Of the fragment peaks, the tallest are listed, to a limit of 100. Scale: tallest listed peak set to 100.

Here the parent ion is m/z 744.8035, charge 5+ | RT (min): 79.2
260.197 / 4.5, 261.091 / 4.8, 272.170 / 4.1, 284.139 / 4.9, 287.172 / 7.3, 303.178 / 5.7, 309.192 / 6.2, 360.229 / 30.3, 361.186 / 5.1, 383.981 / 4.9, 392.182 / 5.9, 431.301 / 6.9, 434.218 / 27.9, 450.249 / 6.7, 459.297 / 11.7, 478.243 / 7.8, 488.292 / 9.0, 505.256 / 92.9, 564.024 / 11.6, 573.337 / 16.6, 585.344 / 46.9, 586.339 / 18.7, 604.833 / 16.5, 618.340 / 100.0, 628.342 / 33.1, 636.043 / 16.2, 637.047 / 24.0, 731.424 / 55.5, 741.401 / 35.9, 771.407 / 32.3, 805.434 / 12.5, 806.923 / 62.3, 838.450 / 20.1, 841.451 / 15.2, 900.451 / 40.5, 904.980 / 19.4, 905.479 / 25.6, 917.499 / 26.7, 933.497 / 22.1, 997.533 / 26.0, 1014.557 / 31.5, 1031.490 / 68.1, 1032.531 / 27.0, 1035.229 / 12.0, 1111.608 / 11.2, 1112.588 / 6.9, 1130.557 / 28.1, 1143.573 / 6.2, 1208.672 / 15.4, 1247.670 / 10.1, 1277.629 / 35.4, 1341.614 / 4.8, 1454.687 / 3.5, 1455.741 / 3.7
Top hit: KPGDLSDELRISLGMPVGPNAHKVPPPWLIAMQR
Match confidence: 90%
PTMs: none; Formula: C167H271N47O45S2; Calculated monoisotopic mass: 3718.9804 Da; Precursor mass error: +0.2 ppm; Explained intensity: 50%; Bond coverage: 14 of 33; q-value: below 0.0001; Source protein: Splicing factor 3B subunit 2 (Sf3b2, Q3UJB0); Location: 588-621; Neutral mass: 3718.981 Da; Order not shown by the fragments: K1-L9, R10-G14, P16-V17, P19-V24, Q33-R34
What each peak is:
m/z 303.178: y2
m/z 434.218: y3
m/z 505.256: y4
m/z 618.340: y5
m/z 731.424: y6
m/z 917.499: y7
m/z 1014.557: y8
m/z 1111.608: y9
m/z 1208.672: y10
m/z 604.833: y10(2+)
m/z 478.243: b9(2+)
m/z 741.401: b14(2+)
m/z 806.923: b15(2+)
m/z 904.980: b17(2+)
m/z 933.497: b18(2+)
m/z 997.533: y8-NH3
m/z 1247.670: b24-H2O(2+)
m/z 284.139: int(PW)
m/z 905.479: b17(2+) iso1
Probably co-isolated: LVFVMEGEPPMLK, charge 2, m/z 745.39; its peaks: y2 260.197, b3 360.229, b4 459.297, y4 488.292, y5 585.344, y7 771.407, y8 900.451, y9 1031.490, y10 1130.557, y11 1277.629

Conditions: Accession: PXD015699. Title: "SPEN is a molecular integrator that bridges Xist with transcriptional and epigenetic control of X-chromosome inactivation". Species sampled: Mus musculus. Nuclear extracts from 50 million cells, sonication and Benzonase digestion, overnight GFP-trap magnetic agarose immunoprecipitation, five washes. The sample: material: nuclear extract; extract: GFP-trap immunoprecipitate. Digestion was done with trypsin. MS instrument: Q Exactive HF-X | fragmentation: HCD.